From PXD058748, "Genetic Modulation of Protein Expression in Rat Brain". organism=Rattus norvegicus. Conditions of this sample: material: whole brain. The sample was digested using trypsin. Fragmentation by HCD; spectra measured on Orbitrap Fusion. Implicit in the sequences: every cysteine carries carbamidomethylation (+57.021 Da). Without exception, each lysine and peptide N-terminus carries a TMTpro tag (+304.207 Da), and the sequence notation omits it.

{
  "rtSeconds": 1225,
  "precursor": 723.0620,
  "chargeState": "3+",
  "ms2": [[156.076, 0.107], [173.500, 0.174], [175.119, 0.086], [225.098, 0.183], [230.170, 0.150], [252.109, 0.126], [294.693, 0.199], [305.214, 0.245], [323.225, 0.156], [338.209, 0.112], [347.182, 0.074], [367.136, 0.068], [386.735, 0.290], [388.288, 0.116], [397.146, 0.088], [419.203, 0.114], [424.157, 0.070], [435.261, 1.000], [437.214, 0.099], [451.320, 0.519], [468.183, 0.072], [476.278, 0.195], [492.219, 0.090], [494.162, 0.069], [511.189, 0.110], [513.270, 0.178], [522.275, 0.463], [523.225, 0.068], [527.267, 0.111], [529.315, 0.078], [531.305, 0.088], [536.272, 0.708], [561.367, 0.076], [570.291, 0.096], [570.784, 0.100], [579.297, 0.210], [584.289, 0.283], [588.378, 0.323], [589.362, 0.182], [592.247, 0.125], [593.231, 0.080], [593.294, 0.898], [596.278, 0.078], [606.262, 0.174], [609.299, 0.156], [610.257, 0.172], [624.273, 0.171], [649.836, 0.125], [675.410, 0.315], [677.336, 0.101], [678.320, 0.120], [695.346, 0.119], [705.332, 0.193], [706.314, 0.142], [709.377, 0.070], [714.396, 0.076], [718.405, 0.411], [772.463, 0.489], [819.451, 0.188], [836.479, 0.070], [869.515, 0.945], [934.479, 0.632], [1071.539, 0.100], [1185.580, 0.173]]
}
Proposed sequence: GNIETNHDLPPSHK
How sure: 0.99
Molecular formula: C82[13C]14H153N23[15N]4O29
Calculated mass: 2166.1679 Da
Precursor mass error: -1.7 ppm
Matched intensity: 56%
Bond coverage: 10 of 13
Stretches of unproven order: G1-N2, N6-D8
Labelled peaks: y1 (451.320), y2 (588.378), y2(2+) (294.693), y3 (675.410), y3(2+) (338.209), y4 (772.463), y4(2+) (386.735), y5 (869.515), y5(2+) (435.261), b2 (476.278), b3 (589.362), b4 (718.405), b5 (819.451), b8 (1185.580), b8(2+) (593.294), b9(2+) (649.836), b7-NH3(2+) (527.267), b8-H2O(2+) (584.289), a3 (561.367), int(SH) (225.098), int(NH) (252.109), int(NHD) (367.136), int(PPSH) (419.203), int(TNHD) (468.183), tag ion (305.214)